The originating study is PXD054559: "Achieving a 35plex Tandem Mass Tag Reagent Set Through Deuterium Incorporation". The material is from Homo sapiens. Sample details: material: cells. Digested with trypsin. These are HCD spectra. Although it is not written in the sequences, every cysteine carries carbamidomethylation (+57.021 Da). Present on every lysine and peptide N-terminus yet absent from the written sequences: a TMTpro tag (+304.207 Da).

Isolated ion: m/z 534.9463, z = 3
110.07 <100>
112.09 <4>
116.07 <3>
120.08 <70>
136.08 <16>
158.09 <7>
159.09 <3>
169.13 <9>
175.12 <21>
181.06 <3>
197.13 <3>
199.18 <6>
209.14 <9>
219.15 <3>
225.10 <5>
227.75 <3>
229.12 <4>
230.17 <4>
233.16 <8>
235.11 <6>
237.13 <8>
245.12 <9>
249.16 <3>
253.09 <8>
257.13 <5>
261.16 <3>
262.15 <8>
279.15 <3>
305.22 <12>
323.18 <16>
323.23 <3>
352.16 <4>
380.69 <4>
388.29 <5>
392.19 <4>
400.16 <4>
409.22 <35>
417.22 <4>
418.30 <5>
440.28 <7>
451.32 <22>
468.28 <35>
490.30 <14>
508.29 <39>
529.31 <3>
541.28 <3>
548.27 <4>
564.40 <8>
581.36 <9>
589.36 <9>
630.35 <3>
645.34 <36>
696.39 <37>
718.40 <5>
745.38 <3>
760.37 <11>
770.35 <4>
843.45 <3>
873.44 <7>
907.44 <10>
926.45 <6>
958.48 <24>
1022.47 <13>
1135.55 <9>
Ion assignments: imm(H) (110.07) | imm(R-NH3) (112.09) | imm(F) (120.08) | imm(Y) (136.08) | y1-NH3 (158.09) | y1 (175.12) | int HV-CO (209.14) | int DH-CO (225.10) | int ID (229.12) | int FS (235.11) | int HV (237.13) | y2-NH3 (245.12) | int DH (253.09) | y2 (262.15) | whole tag (305.22) | y5(2+) (323.18) | int DHV (352.16) | y6(2+) (380.69) | y3-NH3 (392.19) | int FDH (400.16) | y3 (409.22) | a1 (440.28) | b1 (468.28) | y4 (508.29) | b6(2+) (548.27) | b2 (581.36) | y5 (645.34) | b3 (696.39) | y6 (760.37) | b4 (843.45) | y7 (907.44) | b5 (958.48) | y8 (1022.47) | y9 (1135.55)
Possible sequences:
#1 YIDFDHVFSR: 0.99
Modifications: only the fixed ones
Explained intensity: 79%
Bond coverage: 9 of 9
Measured neutral mass: 1601.817 Da
Residues whose order the peaks leave open: none